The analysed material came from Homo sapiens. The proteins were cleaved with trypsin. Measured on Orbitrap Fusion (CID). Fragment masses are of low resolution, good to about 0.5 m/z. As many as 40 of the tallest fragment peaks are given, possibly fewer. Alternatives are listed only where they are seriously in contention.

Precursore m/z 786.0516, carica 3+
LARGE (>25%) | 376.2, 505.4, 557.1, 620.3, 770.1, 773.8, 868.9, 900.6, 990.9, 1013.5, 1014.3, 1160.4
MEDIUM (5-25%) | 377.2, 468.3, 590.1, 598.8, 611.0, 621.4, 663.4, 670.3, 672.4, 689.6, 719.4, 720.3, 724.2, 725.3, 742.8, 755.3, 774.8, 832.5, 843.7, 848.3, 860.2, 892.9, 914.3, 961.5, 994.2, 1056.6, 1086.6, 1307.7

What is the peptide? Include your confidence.
[Acetyl]-AAGSDLLDEVFFNSEVDEK[TMT6plex]
Assignment confidence: 99%

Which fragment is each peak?
376.2 -> y1, 377.2 -> y1 13C, 468.3 -> y6++, 505.4 -> y2, 557.1 -> b6, 598.8 -> y8++, 620.3 -> y3, 621.4 -> y3 13C, 663.4 -> y9-H2O++, 670.3 -> b7, 672.4 -> y9++, 719.4 -> y4, 720.3 -> y4 13C, 755.3 -> b14++, 843.7 -> y12++, 848.3 -> y5, 868.9 -> b16++, 900.6 -> y13++, 914.3 -> b9, 990.9 -> b18++, 1013.5 -> b10, 1014.3 -> y15++, 1086.6 -> y17++, 1160.4 -> b11, 1307.7 -> b12

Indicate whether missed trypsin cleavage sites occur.
No missed cleavages.

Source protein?
Transcription initiation factor TFIID subunit 4 (TAF4, O00268), residues 2 to 20.

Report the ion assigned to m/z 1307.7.
The ion b12 accounts for m/z 1307.7: the first 12 residues (AAGSDLLDEVFF), charge 1+.